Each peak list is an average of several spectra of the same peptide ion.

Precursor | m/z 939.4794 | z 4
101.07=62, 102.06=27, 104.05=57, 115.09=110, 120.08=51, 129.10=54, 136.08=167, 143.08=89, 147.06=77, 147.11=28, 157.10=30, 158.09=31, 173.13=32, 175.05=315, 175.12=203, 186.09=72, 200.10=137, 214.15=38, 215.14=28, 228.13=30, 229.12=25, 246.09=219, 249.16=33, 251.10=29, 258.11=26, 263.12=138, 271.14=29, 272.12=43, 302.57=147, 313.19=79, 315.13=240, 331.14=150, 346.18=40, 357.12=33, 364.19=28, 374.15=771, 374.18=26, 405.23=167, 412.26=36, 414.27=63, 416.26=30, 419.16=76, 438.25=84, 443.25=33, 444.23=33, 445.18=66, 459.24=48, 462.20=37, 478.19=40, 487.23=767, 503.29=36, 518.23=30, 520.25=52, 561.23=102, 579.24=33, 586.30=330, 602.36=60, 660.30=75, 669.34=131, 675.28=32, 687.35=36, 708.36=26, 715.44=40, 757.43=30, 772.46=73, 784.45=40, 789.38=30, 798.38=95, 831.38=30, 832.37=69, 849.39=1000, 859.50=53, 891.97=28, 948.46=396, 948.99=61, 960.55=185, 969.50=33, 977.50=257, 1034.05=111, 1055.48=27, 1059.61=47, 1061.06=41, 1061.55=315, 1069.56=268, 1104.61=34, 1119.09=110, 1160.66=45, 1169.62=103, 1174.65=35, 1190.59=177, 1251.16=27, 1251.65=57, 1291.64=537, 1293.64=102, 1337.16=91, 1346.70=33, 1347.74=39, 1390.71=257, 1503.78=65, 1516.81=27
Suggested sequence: KM[Oxidation]ADSDALRVGDYTVAIGN[Deamidated]PFGLGETVTSGIVSALGR
Confidence in the match: high, 90%
Also possible: none
Molecular formula: C162H264N44O56S
Calculated mass: 3753.8884 Da
Explained intensity: 14%
From protein: Periplasmic serine endoprotease DegP (degP, P0C0V0)
Protein's organism: Escherichia coli
Order not fixed by the main ion series: K1-D4, D6-F21, G22-E25, A34-G36
Fragment matches: 102.06 (immonium E), 104.05 (immonium M), 120.08 (immonium F), 136.08 (immonium Y), 158.09 (y1-NH3+), 175.12 (y1+), 416.26 (y4+), 445.18 (b4-NH3+), 462.20 (b4+), 503.29 (y5+), 602.36 (y6+), 715.44 (y7+), 772.46 (y8+), 859.50 (y9+), 960.55 (y10+), 1059.61 (y11+), 1069.56 (y32+++), 1160.66 (y12+), 1516.81 (y16+)

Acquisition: The sample was obtained from Escherichia coli. Fragmentation technique: HCD.